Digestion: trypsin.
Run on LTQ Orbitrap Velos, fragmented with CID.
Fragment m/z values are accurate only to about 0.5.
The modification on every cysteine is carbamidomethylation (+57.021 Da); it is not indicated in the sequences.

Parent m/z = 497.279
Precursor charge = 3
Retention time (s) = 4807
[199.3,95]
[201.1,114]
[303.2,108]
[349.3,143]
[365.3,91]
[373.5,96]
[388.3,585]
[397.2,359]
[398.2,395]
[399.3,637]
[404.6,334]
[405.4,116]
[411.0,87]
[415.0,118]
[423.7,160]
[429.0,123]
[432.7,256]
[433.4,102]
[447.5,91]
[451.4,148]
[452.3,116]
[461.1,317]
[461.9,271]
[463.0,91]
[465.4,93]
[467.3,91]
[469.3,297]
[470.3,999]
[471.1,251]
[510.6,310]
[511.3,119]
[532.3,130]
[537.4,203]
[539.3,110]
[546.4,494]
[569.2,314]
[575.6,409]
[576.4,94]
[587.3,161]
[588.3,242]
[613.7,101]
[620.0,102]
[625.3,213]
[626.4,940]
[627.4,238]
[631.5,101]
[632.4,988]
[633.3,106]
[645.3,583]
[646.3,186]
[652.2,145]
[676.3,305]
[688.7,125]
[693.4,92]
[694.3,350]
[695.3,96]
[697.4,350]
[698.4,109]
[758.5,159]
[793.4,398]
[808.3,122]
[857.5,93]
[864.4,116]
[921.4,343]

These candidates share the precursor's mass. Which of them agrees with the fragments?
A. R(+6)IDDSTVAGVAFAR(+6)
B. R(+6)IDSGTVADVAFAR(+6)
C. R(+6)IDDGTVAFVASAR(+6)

A (R(+6)IDDSTVAGVAFAR(+6)).

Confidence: 0.99
Marked peaks:
399.3	y3
470.3	y4
569.2	y5
626.4	y6
697.4	y7
349.3	y7^2
694.3	b6
793.4	b7
397.2	b7^2
864.4	b8
432.7	b8^2
921.4	b9
461.1	b9^2
510.6	b10^2
546.4	b11^2
620.0	b12^2
676.3	b6-18
388.3	b7-18^2
423.7	b8-18^2
537.4	b11-18^2
627.4	y6 13C
695.3	b6 13C
698.4	y7 13C